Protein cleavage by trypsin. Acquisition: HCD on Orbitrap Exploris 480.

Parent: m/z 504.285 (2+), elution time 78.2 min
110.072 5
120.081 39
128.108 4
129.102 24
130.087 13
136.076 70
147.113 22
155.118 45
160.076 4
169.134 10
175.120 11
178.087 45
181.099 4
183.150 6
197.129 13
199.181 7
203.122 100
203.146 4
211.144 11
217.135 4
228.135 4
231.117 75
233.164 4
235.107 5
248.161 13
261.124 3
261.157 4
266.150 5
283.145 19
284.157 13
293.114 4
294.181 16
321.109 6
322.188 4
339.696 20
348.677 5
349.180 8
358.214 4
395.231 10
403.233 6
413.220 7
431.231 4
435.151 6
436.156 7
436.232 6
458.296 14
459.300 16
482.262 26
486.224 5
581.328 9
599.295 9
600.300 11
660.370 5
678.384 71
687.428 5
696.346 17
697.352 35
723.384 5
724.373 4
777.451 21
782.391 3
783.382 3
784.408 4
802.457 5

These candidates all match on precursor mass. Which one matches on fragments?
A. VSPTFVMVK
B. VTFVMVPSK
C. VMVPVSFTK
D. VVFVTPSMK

C

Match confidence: 99%
Peak identities:
- 120.081: immonium F
- 129.102: y1-H2O+
- 130.087: y1-NH3+
- 147.113: y1+
- 169.134: VP-CO internal
- 197.129: VP internal
- 203.122: a2+
- 231.117: b2+
- 235.107: SF internal
- 248.161: y2+
- 339.696: y6++
- 395.231: y3+
- 431.231: PVSF internal
- 482.262: y4+
- 581.328: y5+
- 660.370: y6-H2O+
- 678.384: y6+
- 777.451: y7+